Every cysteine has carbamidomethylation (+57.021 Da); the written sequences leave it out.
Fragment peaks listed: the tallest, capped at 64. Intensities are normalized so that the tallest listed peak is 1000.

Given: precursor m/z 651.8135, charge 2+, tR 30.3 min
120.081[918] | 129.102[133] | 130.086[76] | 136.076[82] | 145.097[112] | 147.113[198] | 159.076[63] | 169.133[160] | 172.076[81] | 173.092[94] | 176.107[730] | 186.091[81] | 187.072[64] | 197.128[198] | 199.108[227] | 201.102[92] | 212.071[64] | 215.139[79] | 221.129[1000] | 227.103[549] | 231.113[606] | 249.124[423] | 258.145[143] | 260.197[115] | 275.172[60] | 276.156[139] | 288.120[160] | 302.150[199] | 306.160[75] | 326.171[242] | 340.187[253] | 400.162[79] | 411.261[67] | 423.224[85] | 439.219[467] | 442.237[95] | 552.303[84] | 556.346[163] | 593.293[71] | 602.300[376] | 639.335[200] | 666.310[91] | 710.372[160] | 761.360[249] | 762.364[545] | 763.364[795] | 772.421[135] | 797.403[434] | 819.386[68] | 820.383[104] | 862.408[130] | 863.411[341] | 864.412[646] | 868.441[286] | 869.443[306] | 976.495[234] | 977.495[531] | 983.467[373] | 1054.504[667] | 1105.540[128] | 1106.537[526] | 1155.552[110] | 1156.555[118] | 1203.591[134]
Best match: FTADASASIYEK, probability 99%
Mods: none
Precursor error: -1.2 ppm
Bonds covered: 11 of 11
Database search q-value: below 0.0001
Precursor neutral mass: 1301.612 Da
Assignments: 147.113: y1+, 276.156: y2+, 439.219: y3+, 552.303: y4+, 639.335: y5+, 710.372: y6+, 797.403: y7+, 868.441: y8+, 983.467: y9+, 1054.504: y10+, 1155.552: y11+, 249.124: b2+, 864.412: b9+, 129.102: y1-H2O+, 130.086: y1-NH3+, 258.145: y2-H2O+, 231.113: b2-H2O+, 302.150: b3-H2O+, 221.129: a2+, 145.097: int(TA-CO), 159.076: int(AS), 173.092: int(TA), 187.072: int(AD), 288.120: int(TAD), 120.081: F immonium, 136.076: Y immonium, 869.443: y8+ M+1, 1156.555: y11+ M+1

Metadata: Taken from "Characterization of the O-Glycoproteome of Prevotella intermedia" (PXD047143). The sample analysed here came from Prevotella intermedia ATCC 25611 = DSM 20706. Sample details: strain: ATCC 25611. The protease here was trypsin. Analysis was carried out on Orbitrap Fusion Lumos.